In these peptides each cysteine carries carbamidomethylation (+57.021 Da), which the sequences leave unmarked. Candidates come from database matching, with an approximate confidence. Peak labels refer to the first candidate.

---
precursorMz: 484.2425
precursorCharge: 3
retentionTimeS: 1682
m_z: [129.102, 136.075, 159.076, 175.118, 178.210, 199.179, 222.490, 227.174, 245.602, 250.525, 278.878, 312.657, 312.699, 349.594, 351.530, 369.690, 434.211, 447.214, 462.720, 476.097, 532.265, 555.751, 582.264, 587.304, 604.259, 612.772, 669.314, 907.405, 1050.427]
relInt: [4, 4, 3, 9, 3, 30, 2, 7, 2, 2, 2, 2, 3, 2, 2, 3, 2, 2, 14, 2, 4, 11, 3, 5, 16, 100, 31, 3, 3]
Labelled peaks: y1 = 175.12; y4 = 582.26; y5 2+ = 369.69; y6 2+ = 434.21; y7 2+ = 462.72; y9 2+ = 555.75; y10 2+ = 612.77; y11 2+ = 669.31; b2 = 227.17; y7-NH3 = 907.41; y10-NH3 2+ = 604.26; a2 = 199.18
Hits: {"LLNGEGERFMER": "99%"}
Modifications: none; Elemental formula: C61H99N19O20S; Bond coverage: 8 of 11; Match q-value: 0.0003; Residues whose order the peaks leave open: G4-E5, F9-E11

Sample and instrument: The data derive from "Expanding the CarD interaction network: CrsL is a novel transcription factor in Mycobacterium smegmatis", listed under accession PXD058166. Taxon: Mycolicibacterium smegmatis. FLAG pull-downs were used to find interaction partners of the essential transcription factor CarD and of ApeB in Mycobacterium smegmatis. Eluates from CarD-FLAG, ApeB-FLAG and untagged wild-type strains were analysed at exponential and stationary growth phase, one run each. Cleavage enzyme: trypsin. For these measurements the instrument was Orbitrap Fusion Lumos and fragmentation was done by HCD.